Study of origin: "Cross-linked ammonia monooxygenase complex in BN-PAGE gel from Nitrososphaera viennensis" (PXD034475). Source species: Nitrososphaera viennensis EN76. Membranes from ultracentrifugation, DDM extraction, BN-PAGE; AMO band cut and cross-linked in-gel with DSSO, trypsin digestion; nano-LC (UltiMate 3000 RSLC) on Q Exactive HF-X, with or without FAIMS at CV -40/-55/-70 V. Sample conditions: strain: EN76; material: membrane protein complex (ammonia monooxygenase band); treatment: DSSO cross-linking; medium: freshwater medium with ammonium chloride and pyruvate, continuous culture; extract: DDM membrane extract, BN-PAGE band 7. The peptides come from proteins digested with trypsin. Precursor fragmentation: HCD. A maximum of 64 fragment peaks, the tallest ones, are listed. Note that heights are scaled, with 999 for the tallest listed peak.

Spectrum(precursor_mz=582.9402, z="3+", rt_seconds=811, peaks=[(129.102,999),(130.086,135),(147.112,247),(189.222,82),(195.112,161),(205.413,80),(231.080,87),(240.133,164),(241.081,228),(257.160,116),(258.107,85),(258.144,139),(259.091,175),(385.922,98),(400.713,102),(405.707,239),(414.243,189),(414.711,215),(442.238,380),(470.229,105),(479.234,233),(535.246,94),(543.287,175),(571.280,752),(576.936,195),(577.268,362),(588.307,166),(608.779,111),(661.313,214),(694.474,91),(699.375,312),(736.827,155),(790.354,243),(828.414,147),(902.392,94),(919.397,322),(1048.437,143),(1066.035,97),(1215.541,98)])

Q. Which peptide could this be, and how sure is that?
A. REGVEKEEEEEQQK 0.99

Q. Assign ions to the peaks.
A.
ion	m/z
y1 +K	147.112
y5	661.313
y6 +E	790.354
y7 +E	919.397
y8 +E	1048.437
b4	442.238
b5 +E	571.280
b6 +K	699.375
b7 +E	828.414
b7 2+	414.711
b8 2+ +E	479.234
b10 +EE	1215.541
b12 2+ +EQ	736.827
y1-H2O	129.102
y1-NH3	130.086
y2-H2O	257.160
y2-NH3	258.144
b7-H2O 2+	405.707
b8-H2O 2+	470.229
b9-NH3 2+	535.246
a4	414.243
a5	543.287
precursor-H2O 3+	576.936
precursor-NH3 3+	577.268
int. EE-H2O	241.081
int. EQ	258.107
int. EE	259.091

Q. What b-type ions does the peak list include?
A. b4, b5, b6, b7, b8, b10 and b12.

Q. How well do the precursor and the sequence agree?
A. The m/z calculates to 582.9429, so the error is -4.6 ppm.

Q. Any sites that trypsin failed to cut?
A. Yes, 2: after R1 and K6.